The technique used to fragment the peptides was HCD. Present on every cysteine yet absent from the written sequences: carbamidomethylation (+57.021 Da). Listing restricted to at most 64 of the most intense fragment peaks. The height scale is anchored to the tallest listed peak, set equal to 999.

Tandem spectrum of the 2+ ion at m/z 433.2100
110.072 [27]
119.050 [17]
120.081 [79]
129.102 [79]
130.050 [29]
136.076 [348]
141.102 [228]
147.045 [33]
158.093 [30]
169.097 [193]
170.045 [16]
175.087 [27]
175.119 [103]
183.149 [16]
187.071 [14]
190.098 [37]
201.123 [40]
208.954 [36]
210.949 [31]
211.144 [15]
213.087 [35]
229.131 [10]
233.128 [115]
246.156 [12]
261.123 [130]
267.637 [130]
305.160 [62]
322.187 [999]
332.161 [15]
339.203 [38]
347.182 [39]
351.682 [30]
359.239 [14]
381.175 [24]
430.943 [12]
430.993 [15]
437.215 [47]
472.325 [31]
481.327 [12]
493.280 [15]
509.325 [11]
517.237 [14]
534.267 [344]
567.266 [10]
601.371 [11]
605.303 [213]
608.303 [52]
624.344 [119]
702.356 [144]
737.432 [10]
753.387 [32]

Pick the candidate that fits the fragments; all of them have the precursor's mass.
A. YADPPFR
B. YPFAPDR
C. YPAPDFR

C
The matched b and y ions number 4 for A, 5 for B and 10 for C.

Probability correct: 90%
Interpreted peaks: 322.187 (y2+); 136.076 (immonium Y); 534.267 (y4+); 141.102 (internal PA-CO); 605.303 (y5+); 169.097 (internal PA); 702.356 (y6+); 261.123 (b2+); 267.637 (y4++); 233.128 (a2+); 175.119 (y1+); 120.081 (immonium F); 305.160 (y2-NH3+); 437.215 (y3+); 213.087 (internal PD); 351.682 (y6++); 158.093 (y1-NH3+); 381.175 (internal PAPD); 332.161 (b3+); 517.237 (y4-NH3+)